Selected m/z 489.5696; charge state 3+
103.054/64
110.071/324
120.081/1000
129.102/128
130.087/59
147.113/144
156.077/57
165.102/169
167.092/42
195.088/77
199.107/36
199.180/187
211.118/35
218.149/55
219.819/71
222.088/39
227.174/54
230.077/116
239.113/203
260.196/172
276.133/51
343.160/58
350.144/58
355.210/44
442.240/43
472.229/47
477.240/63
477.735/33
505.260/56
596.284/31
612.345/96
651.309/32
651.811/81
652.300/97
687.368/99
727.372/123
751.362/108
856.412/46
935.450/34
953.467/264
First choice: FQTHPEN[+0.9840]GLSHAK, near certain, 99%
Calculated mass: 1465.6950 Da
Precursor error: -5.5 ppm
Backbone bonds with an ion: 9 of 12
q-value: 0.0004
Measured neutral mass: 1465.687 Da
Residues the ladder does not order: F1-Q2, T3-H4, G8-L9
Fragment matches:
- 147.11: y1 +K
- 218.15: y2 +A
- 355.21: y3 +H
- 442.24: y4 +S
- 612.35: y6 +GL
- 727.37: y7 +N[+0.9840]
- 856.41: y8 +E
- 953.47: y9 +P
- 477.24: y9^2
- 596.28: y11^2 +TH
- 276.13: b2 +FQ
- 129.10: y1-H2O
- 130.09: y1-NH3
- 935.45: y9-H2O
- 651.31: y12-H2O^2
- 651.81: y12-NH3^2
- 211.12: TH-CO internal
- 239.11: TH internal
- 110.07: imm H
- 120.08: imm F

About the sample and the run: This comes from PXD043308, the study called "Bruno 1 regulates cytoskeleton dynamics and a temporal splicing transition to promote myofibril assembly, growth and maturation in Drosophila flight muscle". The sample was sourced from Drosophila melanogaster. Peptides were generated by digestion with trypsin. MS instrument: Q Exactive HF | fragmentation: HCD.